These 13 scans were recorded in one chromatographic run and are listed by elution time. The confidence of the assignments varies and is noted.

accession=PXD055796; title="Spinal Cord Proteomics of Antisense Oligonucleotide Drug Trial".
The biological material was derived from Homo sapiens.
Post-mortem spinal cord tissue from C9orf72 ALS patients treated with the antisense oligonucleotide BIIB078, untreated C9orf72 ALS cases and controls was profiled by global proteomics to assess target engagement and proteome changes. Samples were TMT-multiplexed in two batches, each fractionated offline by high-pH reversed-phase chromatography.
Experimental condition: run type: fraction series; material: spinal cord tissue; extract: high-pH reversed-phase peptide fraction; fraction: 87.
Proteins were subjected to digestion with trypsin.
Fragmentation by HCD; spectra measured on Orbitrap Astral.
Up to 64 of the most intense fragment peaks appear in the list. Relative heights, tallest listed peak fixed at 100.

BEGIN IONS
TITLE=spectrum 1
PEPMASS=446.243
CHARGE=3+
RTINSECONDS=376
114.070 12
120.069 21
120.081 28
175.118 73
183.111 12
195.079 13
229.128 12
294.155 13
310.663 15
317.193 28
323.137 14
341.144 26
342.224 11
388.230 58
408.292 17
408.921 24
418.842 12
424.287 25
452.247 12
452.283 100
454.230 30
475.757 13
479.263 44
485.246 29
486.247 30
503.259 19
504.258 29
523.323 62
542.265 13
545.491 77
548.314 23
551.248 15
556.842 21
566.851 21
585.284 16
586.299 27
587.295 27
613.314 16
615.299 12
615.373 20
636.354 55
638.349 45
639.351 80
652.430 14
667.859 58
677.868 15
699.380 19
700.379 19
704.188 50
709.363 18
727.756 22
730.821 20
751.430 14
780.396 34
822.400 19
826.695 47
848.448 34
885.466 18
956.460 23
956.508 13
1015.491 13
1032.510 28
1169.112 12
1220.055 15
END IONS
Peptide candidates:
#1 [TMTpro]-FADLT[Dehydrated]DAAAR: weak
#2 [TMTpro]-FADLTD[Dehydrated]AAAR: very weak
Peak assignments for the first candidate:
| m/z | ion |
|---|---|
| 120.081 | Imm-F |
| 175.118 | y1 |
| 229.128 | y2-NH3 |
| 317.193 | y3 |
| 341.144 | int T[Dehydrated]DAA |
| 388.230 | y4 |
| 424.287 | a1 |
| 452.283 | b1 |
| 485.246 | y5-H2O |
| 503.259 | y5 |
| 523.323 | b2 |
| 586.299 | y6 |
| 638.349 | b3 |
| 699.380 | y7 |
| 751.430 | b4 |

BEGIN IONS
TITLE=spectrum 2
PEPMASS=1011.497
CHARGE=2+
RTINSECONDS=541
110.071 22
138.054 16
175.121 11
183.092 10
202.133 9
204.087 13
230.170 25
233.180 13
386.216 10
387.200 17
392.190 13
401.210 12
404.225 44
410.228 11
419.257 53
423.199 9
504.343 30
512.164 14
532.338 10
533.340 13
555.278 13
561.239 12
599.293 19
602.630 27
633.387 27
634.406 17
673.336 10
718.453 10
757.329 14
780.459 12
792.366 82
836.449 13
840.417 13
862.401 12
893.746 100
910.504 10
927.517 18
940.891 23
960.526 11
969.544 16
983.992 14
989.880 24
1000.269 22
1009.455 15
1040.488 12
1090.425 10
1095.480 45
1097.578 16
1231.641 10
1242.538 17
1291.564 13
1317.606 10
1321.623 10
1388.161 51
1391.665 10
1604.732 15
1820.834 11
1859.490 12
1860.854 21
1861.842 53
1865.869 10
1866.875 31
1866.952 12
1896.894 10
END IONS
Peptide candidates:
#1 [TMTpro]-NITFFSTN[Deamidated]C[Carbamidomethyl]VEGTAR: very strong
Bond coverage: 8 of 14
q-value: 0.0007
Peak assignments:
| m/z | ion |
|---|---|
| 175.121 | y1 |
| 386.216 | y4-H2O |
| 387.200 | y4-NH3 |
| 404.225 | y4 |
| 419.257 | b1 |
| 504.343 | a2 |
| 532.338 | b2 |
| 633.387 | b3 |
| 780.459 | b4 |
| 792.366 | y7 |
| 910.504 | b5-NH3 |
| 927.517 | b5 |
| 1095.480 | y10 |
| 1097.578 | b7-H2O |
| 1242.538 | y11 |

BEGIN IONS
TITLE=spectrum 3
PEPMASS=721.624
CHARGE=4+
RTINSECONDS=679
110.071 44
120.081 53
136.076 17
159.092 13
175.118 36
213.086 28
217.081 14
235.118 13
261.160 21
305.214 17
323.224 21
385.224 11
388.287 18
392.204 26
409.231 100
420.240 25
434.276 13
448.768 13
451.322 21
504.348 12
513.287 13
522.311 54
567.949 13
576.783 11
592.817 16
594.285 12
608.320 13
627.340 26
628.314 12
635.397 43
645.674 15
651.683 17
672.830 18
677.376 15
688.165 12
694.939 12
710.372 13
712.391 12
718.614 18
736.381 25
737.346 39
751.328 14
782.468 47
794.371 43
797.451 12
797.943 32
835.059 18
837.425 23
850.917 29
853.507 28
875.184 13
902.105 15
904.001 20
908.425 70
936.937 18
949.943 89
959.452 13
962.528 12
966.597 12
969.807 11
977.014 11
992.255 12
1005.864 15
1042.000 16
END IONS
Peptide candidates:
#1 [TMTpro]-DTSQTPLHC[Carbamidomethyl]ENLDTLAFILPHR picked at isotope +1: very strong
Bond coverage: 17 of 21
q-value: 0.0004
Peak assignments:
| m/z | ion |
|---|---|
| 110.071 | Imm-H |
| 120.081 | Imm-F |
| 175.118 | y1 |
| 217.081 | int DT |
| 235.118 | int PH |
| 261.160 | int FI |
| 305.214 | whole tag |
| 392.204 | y3-NH3 |
| 409.231 | y3 |
| 420.240 | b1 |
| 522.311 | y4 |
| 592.817 | b8++ |
| 608.320 | b3 |
| 635.397 | y5 |
| 672.830 | b9++ |
| 736.381 | b4 |
| 737.346 | b10++ |
| 782.468 | y6 |
| 794.371 | b11++ |
| 837.425 | b5 |
| 850.917 | b12++ |
| 853.507 | y7 |
| 908.425 | b13++ |
| 949.943 | b14-H2O++ |
| 966.597 | y8 |
| 1042.000 | b16-H2O++ |

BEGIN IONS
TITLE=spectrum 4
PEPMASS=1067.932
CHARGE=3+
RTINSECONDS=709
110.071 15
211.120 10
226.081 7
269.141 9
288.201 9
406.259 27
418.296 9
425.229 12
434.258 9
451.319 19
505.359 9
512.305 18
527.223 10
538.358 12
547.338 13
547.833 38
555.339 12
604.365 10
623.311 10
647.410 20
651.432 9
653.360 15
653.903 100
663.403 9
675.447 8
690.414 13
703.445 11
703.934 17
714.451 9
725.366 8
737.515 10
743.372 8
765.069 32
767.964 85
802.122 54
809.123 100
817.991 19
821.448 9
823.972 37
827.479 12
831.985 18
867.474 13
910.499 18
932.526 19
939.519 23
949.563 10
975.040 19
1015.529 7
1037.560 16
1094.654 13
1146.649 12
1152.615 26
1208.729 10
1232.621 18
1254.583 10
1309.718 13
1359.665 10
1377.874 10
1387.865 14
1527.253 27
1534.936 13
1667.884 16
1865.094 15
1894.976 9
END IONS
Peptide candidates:
#1 [TMTpro]-K[TMTpro]GNDAIVVEQWTVIEGC[Carbamidomethyl]EIK[TMTpro] picked at isotope +1: very strong
Bond coverage: 12 of 19
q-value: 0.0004
Peak assignments:
| m/z | ion |
|---|---|
| 451.319 | y1 |
| 512.305 | b4++ |
| 547.833 | b5++ |
| 604.365 | b6++ |
| 653.903 | b7++ |
| 675.447 | y3-H2O |
| 703.445 | b8++ |
| 737.515 | b1 |
| 765.069 | y17+++ |
| 767.964 | b9++ |
| 831.985 | b10++ |
| 910.499 | y5 |
| 1094.654 | b5 |
| 1152.615 | y7 |
| 1232.621 | y19++ |
| 1387.865 | b8-H2O |
| 1534.936 | b9 |
| 1894.976 | y13 |

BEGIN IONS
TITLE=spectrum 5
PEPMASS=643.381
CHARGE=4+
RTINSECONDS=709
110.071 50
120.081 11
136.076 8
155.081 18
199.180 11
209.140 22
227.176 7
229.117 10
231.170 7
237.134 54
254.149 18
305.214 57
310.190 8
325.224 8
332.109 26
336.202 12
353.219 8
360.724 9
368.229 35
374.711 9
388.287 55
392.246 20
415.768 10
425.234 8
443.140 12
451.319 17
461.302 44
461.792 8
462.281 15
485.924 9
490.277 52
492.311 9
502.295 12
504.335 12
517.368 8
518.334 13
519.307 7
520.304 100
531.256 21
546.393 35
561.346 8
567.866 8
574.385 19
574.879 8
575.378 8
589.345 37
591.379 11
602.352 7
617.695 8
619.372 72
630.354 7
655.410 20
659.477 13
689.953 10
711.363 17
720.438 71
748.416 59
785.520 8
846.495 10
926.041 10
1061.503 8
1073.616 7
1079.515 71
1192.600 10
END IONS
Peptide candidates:
#1 [TMTpro]-SQVETDDLILK[TMTpro]PGVVHVI: very strong
Bond coverage: 9 of 17
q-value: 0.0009
Cleavage: one end was not made by the enzyme
Peak assignments:
| m/z | ion |
|---|---|
| 110.071 | Imm-H |
| 155.081 | int PG |
| 199.180 | int LI-CO |
| 209.140 | int VH-CO |
| 227.176 | int LI |
| 229.117 | int VE |
| 231.170 | y2 |
| 237.134 | int VH |
| 254.149 | int PGV |
| 305.214 | whole tag |
| 332.109 | int TDD |
| 336.202 | int VVH |
| 353.219 | int PGVV |
| 360.724 | y7++ |
| 368.229 | y3 |
| 392.246 | b1 |
| 490.277 | int PGVVH |
| 492.311 | a2 |
| 502.295 | b2-H2O |
| 520.304 | b2 |
| 546.393 | int LK[TMTpro] |
| 589.345 | int PGVVHV |
| 591.379 | a3 |
| 602.352 | b3-NH3 |
| 619.372 | b3 |
| 659.477 | int ILK[TMTpro] |
| 689.953 | y10++ |
| 720.438 | y7 |
| 748.416 | b4 |
| 926.041 | b11++ |
| 1061.503 | b7-H2O |
| 1079.515 | b7 |
| 1192.600 | b8 |

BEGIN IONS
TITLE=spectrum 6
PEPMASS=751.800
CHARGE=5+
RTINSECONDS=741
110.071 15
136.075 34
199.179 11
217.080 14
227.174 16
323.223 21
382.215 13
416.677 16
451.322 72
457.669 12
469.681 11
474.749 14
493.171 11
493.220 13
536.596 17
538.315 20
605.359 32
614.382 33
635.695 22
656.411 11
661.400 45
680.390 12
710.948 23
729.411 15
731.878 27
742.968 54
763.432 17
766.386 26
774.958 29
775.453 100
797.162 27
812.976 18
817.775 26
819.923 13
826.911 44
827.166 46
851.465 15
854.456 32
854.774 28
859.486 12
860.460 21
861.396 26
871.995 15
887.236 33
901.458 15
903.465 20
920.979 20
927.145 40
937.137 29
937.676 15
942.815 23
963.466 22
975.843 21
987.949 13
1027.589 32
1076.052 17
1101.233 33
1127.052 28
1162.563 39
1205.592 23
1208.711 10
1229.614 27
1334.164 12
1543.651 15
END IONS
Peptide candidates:
#1 [TMTpro]-K[TMTpro]GDGEILVELVQYC[Carbamidomethyl]HTQMDVTDYK[TMTpro] picked at isotope +1: strong
Bond coverage: 8 of 23
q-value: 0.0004
Peak assignments:
| m/z | ion |
|---|---|
| 110.071 | Imm-H |
| 136.075 | Imm-Y |
| 451.322 | y1 |
| 614.382 | y2 |
| 661.400 | b7++ |
| 729.411 | y3 |
| 775.453 | b9++ |
| 817.775 | b16+++ |
| 860.460 | b17+++ |
| 987.949 | y13-H2O++ |
| 1208.711 | b6 |

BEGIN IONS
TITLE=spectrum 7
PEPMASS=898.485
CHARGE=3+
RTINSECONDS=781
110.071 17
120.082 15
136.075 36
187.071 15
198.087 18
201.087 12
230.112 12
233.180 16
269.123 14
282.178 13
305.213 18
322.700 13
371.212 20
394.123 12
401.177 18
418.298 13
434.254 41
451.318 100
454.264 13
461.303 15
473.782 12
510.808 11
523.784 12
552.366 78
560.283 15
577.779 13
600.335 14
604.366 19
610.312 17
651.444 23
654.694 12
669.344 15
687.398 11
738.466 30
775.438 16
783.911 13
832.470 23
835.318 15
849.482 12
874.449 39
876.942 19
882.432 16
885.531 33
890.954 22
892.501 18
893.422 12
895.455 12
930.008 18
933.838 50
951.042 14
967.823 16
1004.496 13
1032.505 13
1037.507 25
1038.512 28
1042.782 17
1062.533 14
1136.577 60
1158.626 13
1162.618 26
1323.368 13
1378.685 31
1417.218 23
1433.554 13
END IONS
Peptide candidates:
#1 [TMTpro]-LEDVALGC[Carbamidomethyl]LATSNTEYLSK[TMTpro] picked at isotope +1: very weak
Peak assignments:
| m/z | ion |
|---|---|
| 136.075 | Imm-Y |
| 305.213 | whole tag |
| 418.298 | b1 |
| 451.318 | y1 |
| 651.444 | y3 |
| 832.470 | b5 |
| 874.449 | y13++ |
| 1158.626 | y7 |
| 1162.618 | b8 |

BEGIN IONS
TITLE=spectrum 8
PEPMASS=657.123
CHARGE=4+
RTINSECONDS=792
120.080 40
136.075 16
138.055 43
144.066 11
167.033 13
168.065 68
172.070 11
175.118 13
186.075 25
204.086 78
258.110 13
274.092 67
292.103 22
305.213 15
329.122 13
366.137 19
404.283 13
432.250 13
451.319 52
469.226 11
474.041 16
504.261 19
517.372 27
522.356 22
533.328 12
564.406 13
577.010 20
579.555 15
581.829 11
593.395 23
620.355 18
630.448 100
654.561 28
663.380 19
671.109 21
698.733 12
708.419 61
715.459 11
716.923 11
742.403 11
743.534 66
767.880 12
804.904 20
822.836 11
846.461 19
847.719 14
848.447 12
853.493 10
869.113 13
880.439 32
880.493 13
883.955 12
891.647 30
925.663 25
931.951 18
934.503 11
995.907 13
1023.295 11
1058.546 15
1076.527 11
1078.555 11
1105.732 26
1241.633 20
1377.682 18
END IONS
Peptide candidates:
#1 [TMTpro]-VLIIITDGEATDSGNIDAAK[TMTpro] picked at isotope +1: strong
Bond coverage: 8 of 19
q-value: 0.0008
Peak assignments:
| m/z | ion |
|---|---|
| 258.110 | int GEA |
| 305.213 | whole tag |
| 404.283 | b1 |
| 451.319 | y1 |
| 517.372 | b2 |
| 522.356 | y2 |
| 593.395 | y3 |
| 630.448 | b3 |
| 708.419 | y4 |
| 743.534 | b4 |
| 767.880 | y13-H2O++ |

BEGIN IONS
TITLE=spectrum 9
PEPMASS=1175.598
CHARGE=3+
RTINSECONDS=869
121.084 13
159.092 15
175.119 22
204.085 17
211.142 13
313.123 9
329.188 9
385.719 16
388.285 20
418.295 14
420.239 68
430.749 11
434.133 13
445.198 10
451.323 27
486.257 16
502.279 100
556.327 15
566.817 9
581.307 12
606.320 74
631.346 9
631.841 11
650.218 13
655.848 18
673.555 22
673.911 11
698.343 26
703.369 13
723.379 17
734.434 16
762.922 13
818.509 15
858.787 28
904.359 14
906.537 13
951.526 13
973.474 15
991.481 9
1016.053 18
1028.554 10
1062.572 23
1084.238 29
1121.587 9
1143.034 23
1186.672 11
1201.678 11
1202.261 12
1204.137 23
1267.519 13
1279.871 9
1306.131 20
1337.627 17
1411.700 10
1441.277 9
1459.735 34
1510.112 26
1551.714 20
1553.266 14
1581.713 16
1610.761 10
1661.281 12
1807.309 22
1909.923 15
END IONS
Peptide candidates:
#1 [TMTpro]-DWPPIK[TMTpro]PEQAMELLDC[Carbamidomethyl]NYPDPMVR picked at isotope +2: strong
Bond coverage: 8 of 23
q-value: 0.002
Peak assignments:
| m/z | ion |
|---|---|
| 159.092 | Imm-W |
| 175.119 | y1 |
| 420.239 | b1 |
| 502.279 | y4 |
| 606.320 | b2 |
| 703.369 | b3 |
| 951.526 | b11++ |
| 973.474 | y8-H2O |
| 991.481 | y8 |
| 1016.053 | b12++ |

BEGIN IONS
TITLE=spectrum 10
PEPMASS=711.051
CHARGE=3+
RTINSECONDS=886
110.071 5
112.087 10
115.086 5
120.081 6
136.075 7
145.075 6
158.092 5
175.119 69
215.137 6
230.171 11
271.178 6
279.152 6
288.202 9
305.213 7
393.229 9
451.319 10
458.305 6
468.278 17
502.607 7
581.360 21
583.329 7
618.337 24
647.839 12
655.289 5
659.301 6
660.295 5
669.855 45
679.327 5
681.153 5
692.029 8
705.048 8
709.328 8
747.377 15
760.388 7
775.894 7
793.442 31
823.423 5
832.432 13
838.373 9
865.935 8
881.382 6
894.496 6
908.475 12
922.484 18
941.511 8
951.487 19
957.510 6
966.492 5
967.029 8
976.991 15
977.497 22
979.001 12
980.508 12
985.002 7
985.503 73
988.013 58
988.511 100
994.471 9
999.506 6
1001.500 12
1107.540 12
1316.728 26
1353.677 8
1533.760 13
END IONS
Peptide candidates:
#1 [TMTpro]-YLPDTLLLEEC[Carbamidomethyl]GLLR with a sodium ion in place of a proton (+21.982 Da) (unlocalised): strong
Peak assignments:
| m/z | ion |
|---|---|
| 112.087 | Imm-R-NH3 |
| 136.075 | Imm-Y |
| 158.092 | y1-NH3 |
| 175.119 | y1 |
| 271.178 | y2-NH3 |
| 288.202 | y2 |
| 305.213 | whole tag |
| 458.305 | y4 |
| 468.278 | b1 |
| 581.360 | b2 |
| 618.337 | y5 |
| 669.855 | y11++ |
| 705.048 | precursor-H2O+++ |
| 747.377 | y6 |
| 775.894 | y13++ |
| 793.442 | b4 |
| 823.423 | y14-H2O++ |
| 832.432 | y14++ |
| 881.382 | y7-NH3 |
| 894.496 | b5 |
| 994.471 | y8-NH3 |
| 1107.540 | y9-NH3 |
| 1533.760 | y13-NH3 |

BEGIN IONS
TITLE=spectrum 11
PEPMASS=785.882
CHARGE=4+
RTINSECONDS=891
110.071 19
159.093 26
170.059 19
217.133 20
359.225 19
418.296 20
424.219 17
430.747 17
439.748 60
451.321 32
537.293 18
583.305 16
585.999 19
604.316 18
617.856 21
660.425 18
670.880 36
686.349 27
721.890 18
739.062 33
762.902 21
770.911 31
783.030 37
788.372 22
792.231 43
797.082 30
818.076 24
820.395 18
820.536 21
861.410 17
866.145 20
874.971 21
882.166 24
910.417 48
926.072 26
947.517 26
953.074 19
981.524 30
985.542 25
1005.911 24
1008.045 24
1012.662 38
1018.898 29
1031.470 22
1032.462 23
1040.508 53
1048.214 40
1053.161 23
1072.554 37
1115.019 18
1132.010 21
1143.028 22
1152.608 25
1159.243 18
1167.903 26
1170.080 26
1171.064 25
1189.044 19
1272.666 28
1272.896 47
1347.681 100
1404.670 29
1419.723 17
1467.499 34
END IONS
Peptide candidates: none found

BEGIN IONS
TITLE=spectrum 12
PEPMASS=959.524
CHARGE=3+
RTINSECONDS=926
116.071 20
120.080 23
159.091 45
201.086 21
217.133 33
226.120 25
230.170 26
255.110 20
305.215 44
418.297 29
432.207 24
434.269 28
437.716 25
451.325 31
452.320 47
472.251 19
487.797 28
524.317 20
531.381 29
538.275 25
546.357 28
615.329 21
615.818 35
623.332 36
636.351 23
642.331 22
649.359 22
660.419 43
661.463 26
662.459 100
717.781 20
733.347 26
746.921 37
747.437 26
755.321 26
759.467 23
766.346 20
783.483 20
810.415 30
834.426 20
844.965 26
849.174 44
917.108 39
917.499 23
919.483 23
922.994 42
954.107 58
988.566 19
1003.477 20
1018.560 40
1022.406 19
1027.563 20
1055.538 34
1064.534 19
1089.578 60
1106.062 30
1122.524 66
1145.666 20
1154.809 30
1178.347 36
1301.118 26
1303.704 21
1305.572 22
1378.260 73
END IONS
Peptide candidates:
#1 [TMTpro]-LIESAEELIRDGRYTDATSK[TMTpro] picked at isotope +1: weak
Peak assignments:
| m/z | ion |
|---|---|
| 305.215 | whole tag |
| 418.297 | b1 |
| 451.325 | y1 |
| 531.381 | b2 |
| 623.332 | y8++ |
| 660.419 | b3 |
| 1089.578 | y7 |

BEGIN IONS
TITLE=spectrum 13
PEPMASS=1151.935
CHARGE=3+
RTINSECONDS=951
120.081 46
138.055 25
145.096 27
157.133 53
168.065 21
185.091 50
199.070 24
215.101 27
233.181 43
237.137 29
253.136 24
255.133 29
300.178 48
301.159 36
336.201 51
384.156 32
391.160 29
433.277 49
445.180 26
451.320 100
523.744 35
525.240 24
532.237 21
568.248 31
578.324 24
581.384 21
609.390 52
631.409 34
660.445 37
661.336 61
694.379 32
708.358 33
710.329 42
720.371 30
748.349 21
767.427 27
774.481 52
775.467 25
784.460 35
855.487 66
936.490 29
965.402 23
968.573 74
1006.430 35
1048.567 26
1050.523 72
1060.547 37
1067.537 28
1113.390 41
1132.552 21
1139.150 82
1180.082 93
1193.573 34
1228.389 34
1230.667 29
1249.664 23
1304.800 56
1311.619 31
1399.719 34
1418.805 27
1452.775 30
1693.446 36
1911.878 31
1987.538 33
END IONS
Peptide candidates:
#1 [TMTpro]-QLLDC[Carbamidomethyl]DTPSVDLEMIDVHVLADAFK[TMTpro] picked at isotope +1: strong
Bond coverage: 8 of 24
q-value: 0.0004
Peak assignments:
| m/z | ion |
|---|---|
| 120.081 | Imm-F |
| 433.277 | b1 |
| 451.320 | y1 |
| 767.427 | y4-NH3 |
| 774.481 | b4 |
| 784.460 | y4 |
| 855.487 | y5 |
| 968.573 | y6 |
| 1132.552 | b7-H2O |
| 1193.573 | b18++ |
| 1418.805 | y10 |